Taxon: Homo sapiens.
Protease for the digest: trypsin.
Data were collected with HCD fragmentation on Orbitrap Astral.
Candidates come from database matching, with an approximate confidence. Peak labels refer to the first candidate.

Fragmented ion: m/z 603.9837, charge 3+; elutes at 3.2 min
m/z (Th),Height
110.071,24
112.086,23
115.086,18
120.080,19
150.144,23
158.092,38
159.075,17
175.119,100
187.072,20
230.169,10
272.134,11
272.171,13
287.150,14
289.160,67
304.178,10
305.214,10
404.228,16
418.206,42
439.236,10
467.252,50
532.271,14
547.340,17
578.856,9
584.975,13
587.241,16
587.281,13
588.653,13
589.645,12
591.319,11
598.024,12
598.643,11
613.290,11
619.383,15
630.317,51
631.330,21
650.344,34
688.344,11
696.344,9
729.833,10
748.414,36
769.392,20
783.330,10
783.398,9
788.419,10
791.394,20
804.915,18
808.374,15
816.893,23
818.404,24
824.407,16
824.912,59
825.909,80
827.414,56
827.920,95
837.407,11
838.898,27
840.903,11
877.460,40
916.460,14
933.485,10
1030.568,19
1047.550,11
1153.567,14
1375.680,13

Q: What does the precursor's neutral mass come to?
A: In daltons, 1808.929, from (m/z − 1.00728) × 3.

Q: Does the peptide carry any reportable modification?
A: Yes, it has a TMTpro tag on the N-terminus.

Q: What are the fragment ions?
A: 175.119 y1 +R; 404.228 y4 +ASA; 630.317 y6 +PE; 933.485 y8 +FR; 467.252 y8^2+; 696.344 y12^2+; 619.383 b3 +[+304.2071]-NSL; 748.414 b4 +E; 877.460 b5 +E; 818.404 b12^2+; 158.092 y1-NH3; 613.290 y6-NH3; 769.392 y7-NH3; 916.460 y8-NH3; 587.281 y10-H2O^2+; 112.086 immonium R-NH3; 120.080 immonium F; 305.214 whole tag

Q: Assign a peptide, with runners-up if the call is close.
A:
1. [+304.2071]-NSLEEFRPEASAR, 99%

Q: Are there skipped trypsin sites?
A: Zero.

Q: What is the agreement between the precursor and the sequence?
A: The theoretical value, m/z 603.9853, yields a relative error of -2.7 ppm.

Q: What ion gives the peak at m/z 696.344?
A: The ion at m/z 696.344 is y12^2+, corresponding to the last 12 residues (SLEEFRPEASAR), charge 2+.

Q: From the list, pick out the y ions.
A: y1, y4, y6, y8 and y12.